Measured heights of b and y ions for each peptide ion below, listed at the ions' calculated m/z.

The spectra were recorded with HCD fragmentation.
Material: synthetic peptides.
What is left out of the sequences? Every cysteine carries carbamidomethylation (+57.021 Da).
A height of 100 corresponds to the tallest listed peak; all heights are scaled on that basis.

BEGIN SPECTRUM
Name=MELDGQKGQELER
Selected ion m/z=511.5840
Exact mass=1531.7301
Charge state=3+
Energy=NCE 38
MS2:
(175.119, 24%) "y_1"
(261.090, 29%) "b_2"
(304.162, 8%) "y_2"
(417.246, 15%) "y_3"
(430.235, 16%) "y_7++"
(522.775, 19%) "y_9++"
(546.288, 14%) "y_4"
(580.289, 16%) "y_10++"
(636.831, 11%) "y_11++"
(674.347, 13%) "y_5"
(701.352, 4%) "y_12++"
(731.368, 100%) "y_6"
(859.463, 38%) "y_7"
(987.522, 3%) "y_8"
(1044.543, 8%) "y_9"
(1159.570, 6%) "y_10"
END SPECTRUM

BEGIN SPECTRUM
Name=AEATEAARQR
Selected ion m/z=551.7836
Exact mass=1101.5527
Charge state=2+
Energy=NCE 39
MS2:
(175.119, 100%) "y_1"
(201.087, 69%) "b_2"
(272.124, 26%) "b_3"
(301.180, 24%) "y_5++"
(303.178, 12%) "y_2"
(365.701, 11%) "y_6++"
(373.172, 9%) "b_4"
(416.225, 23%) "y_7++"
(451.744, 92%) "y_8++"
(516.265, 16%) "y_9++"
(530.316, 10%) "y_4"
(730.395, 11%) "y_6"
(800.390, 13%) "b_8"
(902.480, 9%) "y_8"
END SPECTRUM

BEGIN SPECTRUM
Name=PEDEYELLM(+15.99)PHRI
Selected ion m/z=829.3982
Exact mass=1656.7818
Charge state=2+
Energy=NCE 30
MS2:
(227.103, 32%) "b_2"
(288.203, 17%) "y_2"
(342.130, 47%) "b_3"
(425.262, 6%) "y_3"
(471.172, 50%) "b_4"
(522.315, 100%) "y_4"
(634.235, 19%) "b_5"
(669.350, 42%) "y_5"
(716.350, 9%) "y_11++"
(763.278, 30%) "b_6"
(763.851, 12%) "b_12++"
(780.872, 8%) "y_12++"
(782.434, 36%) "y_6"
(876.362, 24%) "b_7"
(895.518, 31%) "y_7"
(989.446, 12%) "b_8"
(1024.561, 28%) "y_8"
(1136.482, 7%) "b_9"
(1187.624, 22%) "y_9"
(1316.667, 7%) "y_10"
(1370.593, 3%) "b_11"
(1431.694, 17%) "y_11"
(1560.736, 5%) "y_12"
END SPECTRUM

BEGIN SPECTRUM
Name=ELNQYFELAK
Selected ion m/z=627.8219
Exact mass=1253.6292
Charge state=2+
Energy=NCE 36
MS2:
(147.113, 62%) "y_1"
(218.150, 100%) "y_2"
(243.134, 33%) "b_2"
(304.176, 1%) "y_5++"
(331.234, 80%) "y_3"
(357.177, 8%) "b_3"
(460.277, 63%) "y_4"
(485.235, 3%) "b_4"
(607.345, 96%) "y_5"
(770.408, 61%) "y_6"
(795.367, 3%) "b_6"
(898.467, 13%) "y_7"
(1012.510, 23%) "y_8"
END SPECTRUM

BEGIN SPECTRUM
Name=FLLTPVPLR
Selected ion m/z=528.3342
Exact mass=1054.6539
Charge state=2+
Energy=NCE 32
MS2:
(175.119, 4%) "y_1"
(261.160, 49%) "b_2"
(291.192, 13%) "y_5++"
(374.244, 7%) "b_3"
(385.256, 14%) "y_3"
(475.292, 5%) "b_4"
(484.324, 4%) "y_4"
(581.377, 100%) "y_5"
(682.425, 52%) "y_6"
(795.509, 65%) "y_7"
(908.593, 5%) "y_8"
END SPECTRUM

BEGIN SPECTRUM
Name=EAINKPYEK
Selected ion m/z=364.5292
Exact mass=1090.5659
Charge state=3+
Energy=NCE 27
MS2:
(147.113, 17%) "y_1"
(201.087, 2%) "b_2"
(268.639, 9%) "y_4++"
(276.155, 13%) "y_2"
(332.687, 11%) "y_5++"
(389.708, 79%) "y_6++"
(439.219, 14%) "y_3"
(446.250, 25%) "y_7++"
(481.769, 6%) "y_8++"
(536.271, 100%) "y_4"
(664.366, 14%) "y_5"
(778.409, 18%) "y_6"
END SPECTRUM

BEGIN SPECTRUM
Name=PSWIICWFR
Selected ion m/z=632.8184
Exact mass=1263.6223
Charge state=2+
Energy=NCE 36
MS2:
(175.119, 21%) "y_1"
(185.092, 29%) "b_2"
(322.187, 10%) "y_2"
(371.171, 24%) "b_3"
(484.255, 3%) "b_4"
(508.267, 12%) "y_3"
(668.297, 44%) "y_4"
(781.381, 100%) "y_5"
(894.465, 69%) "y_6"
(1080.545, 55%) "y_7"
(1167.577, 70%) "y_8"
END SPECTRUM